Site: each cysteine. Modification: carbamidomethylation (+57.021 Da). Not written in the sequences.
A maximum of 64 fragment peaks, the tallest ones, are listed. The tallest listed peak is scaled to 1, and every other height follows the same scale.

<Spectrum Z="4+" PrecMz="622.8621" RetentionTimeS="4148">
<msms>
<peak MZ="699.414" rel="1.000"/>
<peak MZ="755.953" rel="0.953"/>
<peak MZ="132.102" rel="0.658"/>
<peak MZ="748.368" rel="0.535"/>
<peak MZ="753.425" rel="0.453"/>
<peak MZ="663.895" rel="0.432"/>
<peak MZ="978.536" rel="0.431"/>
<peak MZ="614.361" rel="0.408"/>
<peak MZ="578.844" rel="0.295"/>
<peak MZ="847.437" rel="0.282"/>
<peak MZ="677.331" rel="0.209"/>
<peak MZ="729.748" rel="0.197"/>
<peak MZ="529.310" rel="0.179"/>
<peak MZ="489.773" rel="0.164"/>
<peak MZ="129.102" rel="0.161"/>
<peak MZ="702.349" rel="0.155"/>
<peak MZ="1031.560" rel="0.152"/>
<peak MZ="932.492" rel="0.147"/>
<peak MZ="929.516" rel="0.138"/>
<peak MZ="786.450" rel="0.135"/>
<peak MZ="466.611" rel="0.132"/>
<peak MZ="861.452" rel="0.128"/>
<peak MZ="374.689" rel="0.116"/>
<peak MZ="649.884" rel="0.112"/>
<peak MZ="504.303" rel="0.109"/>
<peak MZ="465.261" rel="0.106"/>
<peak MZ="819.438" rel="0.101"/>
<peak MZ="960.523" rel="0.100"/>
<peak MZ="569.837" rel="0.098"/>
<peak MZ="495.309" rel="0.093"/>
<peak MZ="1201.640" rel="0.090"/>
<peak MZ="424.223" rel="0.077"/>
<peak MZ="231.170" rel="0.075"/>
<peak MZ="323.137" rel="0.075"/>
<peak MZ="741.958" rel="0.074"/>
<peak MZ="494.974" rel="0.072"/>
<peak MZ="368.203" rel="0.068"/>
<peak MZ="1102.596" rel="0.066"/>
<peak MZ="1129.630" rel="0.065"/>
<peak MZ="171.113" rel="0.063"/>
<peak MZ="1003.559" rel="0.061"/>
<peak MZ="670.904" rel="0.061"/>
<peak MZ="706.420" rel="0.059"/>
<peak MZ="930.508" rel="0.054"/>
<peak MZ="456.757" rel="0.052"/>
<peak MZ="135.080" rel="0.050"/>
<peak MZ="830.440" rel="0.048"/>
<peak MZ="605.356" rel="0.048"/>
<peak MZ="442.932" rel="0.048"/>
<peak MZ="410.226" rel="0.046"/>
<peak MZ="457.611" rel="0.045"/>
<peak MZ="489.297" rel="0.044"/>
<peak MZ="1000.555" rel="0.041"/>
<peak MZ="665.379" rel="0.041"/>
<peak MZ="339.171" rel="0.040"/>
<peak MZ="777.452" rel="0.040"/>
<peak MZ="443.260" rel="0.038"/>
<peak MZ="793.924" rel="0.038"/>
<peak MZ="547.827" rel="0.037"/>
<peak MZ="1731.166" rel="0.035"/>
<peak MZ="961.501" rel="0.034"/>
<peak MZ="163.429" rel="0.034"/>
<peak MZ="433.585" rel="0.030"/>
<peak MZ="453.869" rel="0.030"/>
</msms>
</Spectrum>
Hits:
1. GGKRTSDKVKVAVAIPNRPPDAVL, 0.99
Mods: none
Molecular formula: C109H190N34O32
Monoisotopic mass: 2487.4285 Da
Precursor error: -3.7 ppm
Share of listed intensity explained: 68%
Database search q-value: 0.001
Source protein: Peroxisomal multifunctional enzyme type 2 (HSD17B4, P51659)
Observed mass: 2487.419 Da
Annotation:
y1: 132.102
y2: 231.170
y9: 978.536
y9²⁺: 489.773
b7: 702.349
b8: 830.440
b9: 929.516
b9²⁺: 465.261
b10²⁺: 529.310
b11²⁺: 578.844
b12²⁺: 614.361
b13²⁺: 663.895
b13³⁺: 442.932
b14²⁺: 699.414
b14³⁺: 466.611
b15²⁺: 755.953
b15³⁺: 504.303
b21³⁺: 729.748
b22²⁺: 1129.630
b22³⁺: 753.425
b23³⁺: 786.450
y9-H2O: 960.523
y9-NH3: 961.501
b11-H2O²⁺: 569.837
b12-H2O²⁺: 605.356
VA internal: 171.113
PNR internal: 368.203
PNRPPD internal: 677.331

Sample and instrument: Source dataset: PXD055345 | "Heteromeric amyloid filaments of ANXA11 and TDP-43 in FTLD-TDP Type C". Sample organism: Homo sapiens. Conditions of this sample: material: prefrontal cortex, sarkosyl-insoluble filament extract; clinical group: FTLD-TDP type C; extract: sarkosyl-insoluble, chymotrypsin digest; fraction: 5. The proteins underwent chymotrypsin digestion. Instrument = Q Exactive Plus; fragmentation = HCD.